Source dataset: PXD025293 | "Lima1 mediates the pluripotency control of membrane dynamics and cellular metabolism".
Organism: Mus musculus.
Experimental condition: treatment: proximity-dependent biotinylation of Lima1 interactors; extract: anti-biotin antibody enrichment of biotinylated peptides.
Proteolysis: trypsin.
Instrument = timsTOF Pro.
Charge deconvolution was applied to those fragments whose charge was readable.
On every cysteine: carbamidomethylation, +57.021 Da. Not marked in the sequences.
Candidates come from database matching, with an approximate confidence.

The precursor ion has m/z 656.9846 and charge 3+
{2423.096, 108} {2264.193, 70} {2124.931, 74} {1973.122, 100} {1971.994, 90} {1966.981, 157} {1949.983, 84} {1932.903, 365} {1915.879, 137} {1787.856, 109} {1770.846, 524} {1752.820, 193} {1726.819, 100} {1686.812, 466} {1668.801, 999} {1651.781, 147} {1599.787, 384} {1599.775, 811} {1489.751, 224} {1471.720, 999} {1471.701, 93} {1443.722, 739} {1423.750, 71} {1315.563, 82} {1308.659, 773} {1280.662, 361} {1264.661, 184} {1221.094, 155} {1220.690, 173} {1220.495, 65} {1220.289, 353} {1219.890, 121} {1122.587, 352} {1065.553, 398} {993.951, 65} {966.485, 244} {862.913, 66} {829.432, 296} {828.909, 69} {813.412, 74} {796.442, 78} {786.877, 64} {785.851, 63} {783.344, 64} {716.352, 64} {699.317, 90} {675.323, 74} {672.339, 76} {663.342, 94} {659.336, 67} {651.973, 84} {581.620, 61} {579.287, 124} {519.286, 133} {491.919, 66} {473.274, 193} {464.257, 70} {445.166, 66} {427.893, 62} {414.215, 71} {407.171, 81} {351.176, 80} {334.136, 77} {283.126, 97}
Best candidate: HVNIDHLHVGWYQSTY, very strong
Mods: none
Error: +2.1 ppm
Bond coverage: 13 of 15
Species: Mus musculus
Cleavage: one end was not made by the enzyme
Peak identities: 283.126: y2+, 351.176: b3+, 407.171: int(GWY), 464.257: b4+, 579.287: b5+, 699.317: b6-NH3+, 716.352: b6+, 829.432: b7+, 966.485: b8+, 1065.553: b9+, 1122.587: b10+, 1280.662: a11+, 1308.659: b11+, 1443.722: a12+, 1471.720: b12+, 1599.787: b13+, 1668.801: b14-H2O+, 1686.812: b14+, 1770.846: b15-NH3+, 1787.856: b15+